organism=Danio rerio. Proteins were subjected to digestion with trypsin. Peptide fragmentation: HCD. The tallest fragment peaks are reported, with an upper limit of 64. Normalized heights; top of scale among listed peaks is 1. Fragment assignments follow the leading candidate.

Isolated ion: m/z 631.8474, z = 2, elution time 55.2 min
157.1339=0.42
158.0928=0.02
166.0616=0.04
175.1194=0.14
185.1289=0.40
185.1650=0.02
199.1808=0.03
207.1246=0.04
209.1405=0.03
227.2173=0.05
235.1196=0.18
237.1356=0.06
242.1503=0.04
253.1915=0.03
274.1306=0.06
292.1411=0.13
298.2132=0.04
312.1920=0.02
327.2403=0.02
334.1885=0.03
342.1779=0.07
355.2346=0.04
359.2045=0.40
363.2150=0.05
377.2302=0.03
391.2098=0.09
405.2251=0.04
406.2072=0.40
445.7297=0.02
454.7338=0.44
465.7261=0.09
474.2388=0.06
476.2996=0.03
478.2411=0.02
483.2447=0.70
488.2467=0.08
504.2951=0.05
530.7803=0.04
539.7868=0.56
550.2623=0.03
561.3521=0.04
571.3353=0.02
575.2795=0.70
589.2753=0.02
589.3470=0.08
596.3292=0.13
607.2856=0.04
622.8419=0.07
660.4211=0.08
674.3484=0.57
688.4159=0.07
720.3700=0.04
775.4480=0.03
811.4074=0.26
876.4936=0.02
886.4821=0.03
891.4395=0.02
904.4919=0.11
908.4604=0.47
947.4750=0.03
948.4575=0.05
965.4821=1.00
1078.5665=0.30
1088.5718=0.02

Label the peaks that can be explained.
175.1194 y1 +R, 359.2045 y3 +PS, 488.2467 y4 +E, 575.2795 y5 +S, 674.3484 y6 +V, 811.4074 y7 +H, 406.2072 y7 2+, 908.4604 y8 +P, 454.7338 y8 2+, 965.4821 y9 +G, 483.2447 y9 2+, 1078.5665 y10 +I, 539.7868 y10 2+, 596.3292 y11 2+ +L, 185.1289 b2 +AL, 298.2132 b3 +I, 355.2346 b4 +G, 589.3470 b6 +PH, 688.4159 b7 +V, 775.4480 b8 +S, 904.4919 b9 +E, 1088.5718 b11 +PS, 158.0928 y1-NH3, 342.1779 y3-NH3, 891.4395 y8-NH3, 445.7297 y8-H2O 2+, 947.4750 y9-H2O, 948.4575 y9-NH3, 474.2388 y9-H2O 2+, 530.7803 y10-H2O 2+, 571.3353 b6-H2O, 886.4821 b9-H2O, 157.1339 a2, 327.2403 a4, 561.3521 a6, 660.4211 a7, 876.4936 a9, 622.8419 p-H2O 2+, 207.1246 internal PH-CO, 209.1405 internal HV-CO, 235.1196 internal PH, 237.1356 internal HV, 292.1411 internal GPH, 334.1885 internal PHV, 391.2098 internal GPHV, 405.2251 internal IGPH, 550.2623 internal PHVSE

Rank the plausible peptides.
1. ALIGPHVSEPSR, almost certain

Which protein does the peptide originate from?
glycogenin glucosyltransferase (gyg1a, Q803Q1), residues 37 to 48.

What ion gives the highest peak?
Ion: y9. m/z: 965.4821. Corresponds to the last 9 residues (GPHVSEPSR), charge 1+.